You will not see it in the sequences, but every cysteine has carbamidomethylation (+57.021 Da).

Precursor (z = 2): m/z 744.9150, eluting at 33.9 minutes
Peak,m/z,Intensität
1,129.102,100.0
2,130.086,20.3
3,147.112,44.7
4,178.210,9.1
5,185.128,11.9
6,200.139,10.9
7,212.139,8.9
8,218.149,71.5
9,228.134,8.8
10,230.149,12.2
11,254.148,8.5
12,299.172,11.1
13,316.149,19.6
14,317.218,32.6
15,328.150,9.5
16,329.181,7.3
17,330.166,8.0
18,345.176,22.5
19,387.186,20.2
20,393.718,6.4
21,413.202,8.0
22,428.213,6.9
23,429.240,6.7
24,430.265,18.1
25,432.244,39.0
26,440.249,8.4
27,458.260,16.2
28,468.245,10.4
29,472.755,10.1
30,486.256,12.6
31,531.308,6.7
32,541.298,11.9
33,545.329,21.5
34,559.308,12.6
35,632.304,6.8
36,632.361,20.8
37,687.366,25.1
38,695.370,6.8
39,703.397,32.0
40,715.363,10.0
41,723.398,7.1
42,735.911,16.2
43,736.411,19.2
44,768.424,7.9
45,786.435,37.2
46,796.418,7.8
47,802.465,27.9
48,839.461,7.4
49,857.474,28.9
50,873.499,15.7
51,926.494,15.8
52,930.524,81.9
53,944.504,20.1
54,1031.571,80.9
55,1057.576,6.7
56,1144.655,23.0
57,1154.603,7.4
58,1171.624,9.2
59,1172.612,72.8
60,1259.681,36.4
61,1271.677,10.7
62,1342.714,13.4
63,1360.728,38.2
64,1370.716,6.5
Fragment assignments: y1 +K 147.112, y2 +A 218.149, y3 +V 317.218, y4 +D 432.244, y5 +I 545.329, y6 +S 632.361, y7 +A 703.397, y8 +V 802.465, y9 +A 873.499, y10 +G 930.524, y11 +T 1031.571, y12 +L 1144.655, y13 +N[Deamidated] 1259.681, y14 +T 1360.728, b2 +KT 230.149, b3 +N[Deamidated] 345.176, b4 +L 458.260, b5 +T 559.308, b7 +GA 687.366, b8 +V 786.435, b8++ 393.718, b9 +A 857.474, b9++ 429.240, b10 +S 944.504, b10++ 472.755, b12 +ID 1172.612, b13 +V 1271.677, b14 +A 1342.714, y1-H2O 129.102, y1-NH3 130.086, y2-H2O 200.139, b2-H2O 212.139, b3-NH3 328.150, b4-H2O 440.249, b5-H2O 541.298, b8-H2O 768.424, b9-H2O 839.461, b10-H2O 926.494, b12-H2O 1154.603, a4 430.265, a5 531.308, prec-H2O++ 735.911, internal-GAV 228.134, internal-GAVA 299.172, internal-SID 316.149, internal-TGAV 329.181, internal-TN[Deamidated]L 330.166, internal-N[Deamidated]LTG 387.186, prec-H2O++ iso1 736.411
Ranking:
#1 KTN[Deamidated]LTGAVASIDVAK (prob. 99%)
Molecular formula: C64H113N17O23; Monoisotopic mass: 1487.8195 Da; Precursor mass error: -2.7 ppm; Bonds covered: 14 of 14; Organism: Flavobacterium johnsoniae; Precursor neutral mass: 1487.815 Da; Stretches of unproven order: none

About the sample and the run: The origin of the sample is Flavobacterium johnsoniae UW101. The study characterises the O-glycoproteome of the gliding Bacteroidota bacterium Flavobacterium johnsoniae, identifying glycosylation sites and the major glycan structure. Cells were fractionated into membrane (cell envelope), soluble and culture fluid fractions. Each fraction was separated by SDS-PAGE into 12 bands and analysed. Experimental condition: strain: UW101; extract: SDS-PAGE gel bands, trypsin digest. Enzyme used for proteolysis: trypsin. Measured on Orbitrap Fusion Lumos.